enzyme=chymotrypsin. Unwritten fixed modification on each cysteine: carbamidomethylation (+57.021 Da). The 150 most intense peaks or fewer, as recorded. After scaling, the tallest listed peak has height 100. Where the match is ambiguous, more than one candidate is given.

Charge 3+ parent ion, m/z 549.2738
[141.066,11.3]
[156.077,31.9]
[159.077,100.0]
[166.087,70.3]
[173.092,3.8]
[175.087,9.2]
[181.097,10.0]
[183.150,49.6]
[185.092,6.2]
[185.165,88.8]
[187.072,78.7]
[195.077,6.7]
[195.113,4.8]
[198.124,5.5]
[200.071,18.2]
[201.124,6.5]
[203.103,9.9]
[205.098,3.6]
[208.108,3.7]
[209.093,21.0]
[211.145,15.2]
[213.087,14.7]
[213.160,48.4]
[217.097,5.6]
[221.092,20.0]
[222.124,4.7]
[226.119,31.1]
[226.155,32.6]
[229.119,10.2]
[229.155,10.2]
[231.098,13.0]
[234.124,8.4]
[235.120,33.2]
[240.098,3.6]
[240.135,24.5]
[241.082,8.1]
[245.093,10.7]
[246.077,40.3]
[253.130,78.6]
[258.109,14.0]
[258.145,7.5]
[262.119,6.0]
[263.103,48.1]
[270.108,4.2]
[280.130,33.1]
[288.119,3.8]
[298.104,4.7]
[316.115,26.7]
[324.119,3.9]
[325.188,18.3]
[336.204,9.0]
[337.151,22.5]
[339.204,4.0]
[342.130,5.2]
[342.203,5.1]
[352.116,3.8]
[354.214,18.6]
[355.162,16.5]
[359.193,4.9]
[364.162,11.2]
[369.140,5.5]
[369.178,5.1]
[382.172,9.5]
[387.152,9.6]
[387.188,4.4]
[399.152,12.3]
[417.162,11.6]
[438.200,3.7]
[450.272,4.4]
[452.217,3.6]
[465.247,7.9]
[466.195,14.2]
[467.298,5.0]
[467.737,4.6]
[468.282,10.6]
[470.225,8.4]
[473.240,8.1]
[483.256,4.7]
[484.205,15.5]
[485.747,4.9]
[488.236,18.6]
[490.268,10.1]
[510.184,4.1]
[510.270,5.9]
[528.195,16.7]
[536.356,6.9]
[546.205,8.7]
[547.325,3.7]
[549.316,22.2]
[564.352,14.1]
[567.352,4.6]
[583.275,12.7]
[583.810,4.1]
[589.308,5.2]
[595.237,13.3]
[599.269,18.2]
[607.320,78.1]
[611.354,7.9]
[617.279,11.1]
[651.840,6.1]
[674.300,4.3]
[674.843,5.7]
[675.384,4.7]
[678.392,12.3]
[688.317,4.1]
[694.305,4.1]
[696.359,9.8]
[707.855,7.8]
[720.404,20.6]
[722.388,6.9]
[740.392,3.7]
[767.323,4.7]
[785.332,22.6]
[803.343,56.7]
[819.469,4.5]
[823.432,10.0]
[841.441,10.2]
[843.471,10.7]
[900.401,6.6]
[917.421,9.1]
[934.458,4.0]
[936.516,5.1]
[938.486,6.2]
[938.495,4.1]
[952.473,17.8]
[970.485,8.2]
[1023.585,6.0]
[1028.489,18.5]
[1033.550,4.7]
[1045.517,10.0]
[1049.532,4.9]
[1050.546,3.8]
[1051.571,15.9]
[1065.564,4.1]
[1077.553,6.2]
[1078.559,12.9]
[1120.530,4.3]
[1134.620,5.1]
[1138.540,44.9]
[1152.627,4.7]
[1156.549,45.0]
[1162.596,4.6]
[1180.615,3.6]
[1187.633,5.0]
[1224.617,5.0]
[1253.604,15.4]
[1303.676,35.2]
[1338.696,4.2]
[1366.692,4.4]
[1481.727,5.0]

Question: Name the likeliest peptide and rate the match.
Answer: DAETEKEPKQPINF [99%]

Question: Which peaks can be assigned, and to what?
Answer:
166.087,y1
280.130,y2
490.268,y4
843.471,y7
187.072,b2
316.115,b3
417.162,b4
546.205,b5
674.300,b6
803.343,b7
900.401,b8
1028.489,b9
1156.549,b10
1253.604,b11
1366.692,b12
262.119,y2-18
263.103,y2-17
473.240,y4-17
298.104,b3-18
399.152,b4-18
528.195,b5-18
785.332,b7-18
1138.540,b10-18
674.843,b12-18^2
159.077,a2
288.119,a3
1338.696,a12
325.188,internal PIN
339.204,internal QPI
354.214,internal PKQ
359.193,internal TEK
369.178,internal EKE-18
387.188,internal EKE
467.298,internal KQPI
483.256,internal EPKQ
488.236,internal ETEK
564.352,internal PKQPI
678.392,internal PKQPIN

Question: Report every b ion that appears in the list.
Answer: b2, b3, b4, b5, b6, b7, b8, b9, b10, b11 and b12.